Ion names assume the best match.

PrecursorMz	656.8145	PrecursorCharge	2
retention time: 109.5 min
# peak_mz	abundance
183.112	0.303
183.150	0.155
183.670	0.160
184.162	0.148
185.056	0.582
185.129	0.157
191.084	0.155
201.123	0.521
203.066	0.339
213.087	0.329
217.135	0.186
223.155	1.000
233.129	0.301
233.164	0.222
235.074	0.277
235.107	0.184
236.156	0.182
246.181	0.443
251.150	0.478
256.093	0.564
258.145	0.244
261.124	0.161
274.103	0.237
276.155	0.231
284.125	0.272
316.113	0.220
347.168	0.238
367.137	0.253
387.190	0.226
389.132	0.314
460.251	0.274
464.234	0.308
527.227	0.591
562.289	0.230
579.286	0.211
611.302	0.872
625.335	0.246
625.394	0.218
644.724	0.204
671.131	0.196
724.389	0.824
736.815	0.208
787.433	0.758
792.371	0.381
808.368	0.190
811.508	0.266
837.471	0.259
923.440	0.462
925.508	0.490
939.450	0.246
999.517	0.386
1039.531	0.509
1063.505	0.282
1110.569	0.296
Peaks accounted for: b2-H2O (185.056), b2 (203.066), b3-H2O (256.093), y2-H2O (258.145), b3 (274.103), y2 (276.155), internal-ADSL (387.190), b4 (389.132), y4 (464.234), y5 (611.302), y6 (724.389), y7 (837.471), y9 (1039.531), y10 (1110.569)
Top hit: N[Deamidated]SADSLIFSTEK
Posterior probability: 90%
Could also be: -
Modified residues: deamidation on N1; Elemental formula: C56H89N13O23; Theoretical neutral mass: 1311.6194 Da; Cleavages seen: 8 of 11; Protein: Chaperone protein DnaK (dnaK, Q8KEP3); Residues: 530-541; Stretches of unproven order: N1-S2, S9-T10, E11-K12

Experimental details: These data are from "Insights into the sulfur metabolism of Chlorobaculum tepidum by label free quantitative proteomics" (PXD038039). Organism: Chlorobaculum tepidum TLS. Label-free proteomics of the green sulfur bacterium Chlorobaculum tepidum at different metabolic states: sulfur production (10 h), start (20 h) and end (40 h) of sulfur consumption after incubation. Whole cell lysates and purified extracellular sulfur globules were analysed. Recorded for this sample: material: whole cell lysate; time: 40 hours post incubation. Digestion: trypsin. Fragmented using HCD.